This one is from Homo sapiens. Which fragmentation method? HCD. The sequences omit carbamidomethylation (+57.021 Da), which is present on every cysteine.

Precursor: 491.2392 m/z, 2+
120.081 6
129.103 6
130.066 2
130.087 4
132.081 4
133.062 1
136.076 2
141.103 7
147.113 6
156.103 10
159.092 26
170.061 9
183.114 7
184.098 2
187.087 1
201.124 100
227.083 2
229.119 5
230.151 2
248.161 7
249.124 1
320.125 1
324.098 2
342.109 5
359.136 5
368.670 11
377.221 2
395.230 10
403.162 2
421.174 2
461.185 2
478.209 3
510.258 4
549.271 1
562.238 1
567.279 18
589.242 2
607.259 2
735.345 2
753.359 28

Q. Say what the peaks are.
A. y1 at 147.113; y2 at 248.161; y3 at 395.230; y4 at 510.258; y5 at 567.279; y6 at 753.359; b2 at 229.119; y1-H2O at 129.103; y1-NH3 at 130.087; y2-H2O at 230.151; y3-H2O at 377.221; y5-H2O at 549.271; y6-H2O at 735.345; y6-NH3^2+ at 368.670; a2 at 201.124; int. FT at 249.124; int. GDF at 320.125; int. WGD at 359.136; int. GDFT at 421.174; imm(F) at 120.081; imm(W) at 159.092

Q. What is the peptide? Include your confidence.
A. DIWGDFTK (confidence 0.99)